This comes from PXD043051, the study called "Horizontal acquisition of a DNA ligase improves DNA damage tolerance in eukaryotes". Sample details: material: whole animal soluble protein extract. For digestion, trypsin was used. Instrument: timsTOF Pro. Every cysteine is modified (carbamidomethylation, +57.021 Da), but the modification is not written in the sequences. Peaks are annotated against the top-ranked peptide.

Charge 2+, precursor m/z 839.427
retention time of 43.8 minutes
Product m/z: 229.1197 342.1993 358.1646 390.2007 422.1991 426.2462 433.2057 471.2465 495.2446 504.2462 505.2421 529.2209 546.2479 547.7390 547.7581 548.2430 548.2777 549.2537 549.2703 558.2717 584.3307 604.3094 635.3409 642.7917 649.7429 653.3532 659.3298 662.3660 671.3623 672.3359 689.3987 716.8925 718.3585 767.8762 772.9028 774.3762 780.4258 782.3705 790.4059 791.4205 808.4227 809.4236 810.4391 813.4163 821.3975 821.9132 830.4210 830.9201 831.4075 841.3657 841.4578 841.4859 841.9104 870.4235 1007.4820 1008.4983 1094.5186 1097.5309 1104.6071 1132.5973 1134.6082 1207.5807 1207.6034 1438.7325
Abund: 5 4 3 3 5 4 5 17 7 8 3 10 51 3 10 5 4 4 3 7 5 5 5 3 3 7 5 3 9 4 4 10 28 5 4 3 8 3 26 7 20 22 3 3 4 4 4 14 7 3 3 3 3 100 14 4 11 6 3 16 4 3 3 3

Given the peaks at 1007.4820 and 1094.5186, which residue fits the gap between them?
The difference is 87.0366, which corresponds to serine (S), residue mass 87.0320.

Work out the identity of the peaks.
y4 546.2479; y5 +I 659.3298; y7 +PN 870.4235; y8 +H 1007.4820; y8++ 504.2462; y9 +S 1094.5186; y9++ 547.7581; y10 +L 1207.6034; y10++ 604.3094; y12++ +VE 718.3585; b3 +LEV 342.1993; b4 +E 471.2465; b5 +L 584.3307; b6 +S 671.3623; b7 +H 808.4227; b10 +PNI 1132.5973; y4-NH3 529.2209; y13-NH3++ 774.3762; b6-H2O 653.3532; b7-H2O 790.4059; a7 780.4258; a10 1104.6071; precursor-H2O++ 830.4210; precursor-NH3++ 830.9201; internal EV 229.1197

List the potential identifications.
* LEVELSHPNIPNCR	very high, 99%

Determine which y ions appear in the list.
y4, y5, y7, y8, y9, y10 and y12.

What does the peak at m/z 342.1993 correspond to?
The peak at m/z 342.1993 comes from b3, that is, the first 3 residues (LEV), charge 1+.